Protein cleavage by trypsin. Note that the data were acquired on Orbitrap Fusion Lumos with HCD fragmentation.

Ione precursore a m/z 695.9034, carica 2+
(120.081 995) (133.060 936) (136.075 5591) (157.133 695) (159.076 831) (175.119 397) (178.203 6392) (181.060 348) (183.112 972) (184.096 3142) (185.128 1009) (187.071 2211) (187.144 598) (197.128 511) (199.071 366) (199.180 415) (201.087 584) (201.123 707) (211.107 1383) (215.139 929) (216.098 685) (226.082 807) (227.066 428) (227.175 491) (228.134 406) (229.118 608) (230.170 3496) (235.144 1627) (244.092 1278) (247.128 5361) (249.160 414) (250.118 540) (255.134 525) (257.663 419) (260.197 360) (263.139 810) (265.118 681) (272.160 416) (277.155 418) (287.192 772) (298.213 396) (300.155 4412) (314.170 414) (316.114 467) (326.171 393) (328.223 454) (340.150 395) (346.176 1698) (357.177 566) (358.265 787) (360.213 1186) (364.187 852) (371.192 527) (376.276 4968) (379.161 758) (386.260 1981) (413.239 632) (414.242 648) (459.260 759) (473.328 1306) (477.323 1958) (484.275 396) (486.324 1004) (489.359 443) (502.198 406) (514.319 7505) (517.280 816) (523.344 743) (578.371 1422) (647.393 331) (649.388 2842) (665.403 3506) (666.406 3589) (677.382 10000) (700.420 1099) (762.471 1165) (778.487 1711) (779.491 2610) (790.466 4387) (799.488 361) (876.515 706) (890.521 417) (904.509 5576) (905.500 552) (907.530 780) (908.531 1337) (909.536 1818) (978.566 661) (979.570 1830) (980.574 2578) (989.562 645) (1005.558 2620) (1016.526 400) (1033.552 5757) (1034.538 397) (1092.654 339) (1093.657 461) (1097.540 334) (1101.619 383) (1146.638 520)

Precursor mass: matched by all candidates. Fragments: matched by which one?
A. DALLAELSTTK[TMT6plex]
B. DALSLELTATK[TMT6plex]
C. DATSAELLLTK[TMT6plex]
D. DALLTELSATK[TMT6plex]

A, DALLAELSTTK[TMT6plex]. Matched b and y ions per candidate: 11 for A, 4 for B, 3 for C and 6 for D.

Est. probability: 0.99
Fragment assignments: 376.28 is y1, 477.32 is y2, 578.37 is y3, 665.40 is y4, 778.49 is y5, 907.53 is y6, 978.57 is y7, 187.07 is b2, 300.16 is b3, 413.24 is b4, 484.28 is b5, 358.27 is y1-H2O, 647.39 is y4-H2O, 159.08 is a2, 272.16 is a3, 230.17 is whole tag